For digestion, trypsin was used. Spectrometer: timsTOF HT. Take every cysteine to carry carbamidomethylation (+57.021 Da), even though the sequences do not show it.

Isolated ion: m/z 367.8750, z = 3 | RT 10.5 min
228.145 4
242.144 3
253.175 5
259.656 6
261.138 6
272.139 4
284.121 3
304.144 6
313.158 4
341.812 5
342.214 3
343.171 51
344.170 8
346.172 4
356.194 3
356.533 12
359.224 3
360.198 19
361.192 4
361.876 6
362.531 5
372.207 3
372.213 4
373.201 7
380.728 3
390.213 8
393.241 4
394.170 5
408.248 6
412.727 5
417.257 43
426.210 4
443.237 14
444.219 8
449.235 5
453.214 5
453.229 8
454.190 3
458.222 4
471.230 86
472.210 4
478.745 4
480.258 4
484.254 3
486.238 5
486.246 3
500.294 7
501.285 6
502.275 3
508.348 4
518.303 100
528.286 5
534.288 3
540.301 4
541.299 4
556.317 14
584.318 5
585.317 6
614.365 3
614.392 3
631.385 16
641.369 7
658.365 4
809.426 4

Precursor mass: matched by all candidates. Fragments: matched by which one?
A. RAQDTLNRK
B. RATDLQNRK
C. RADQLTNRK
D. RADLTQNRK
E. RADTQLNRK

Choose C, RADQLTNRK.

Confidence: near certain
Fragment assignments: 417.257 -> y3; 518.303 -> y4; 259.656 -> y4(2+); 631.385 -> y5; 228.145 -> b2; 343.171 -> b3; 471.230 -> b4; 584.318 -> b5; 500.294 -> y4-H2O; 501.285 -> y4-NH3; 614.365 -> y5-NH3; 453.214 -> b4-H2O; 443.237 -> a4; 556.317 -> a5; 361.876 -> precursor-H2O(3+); 458.222 -> internal DQLT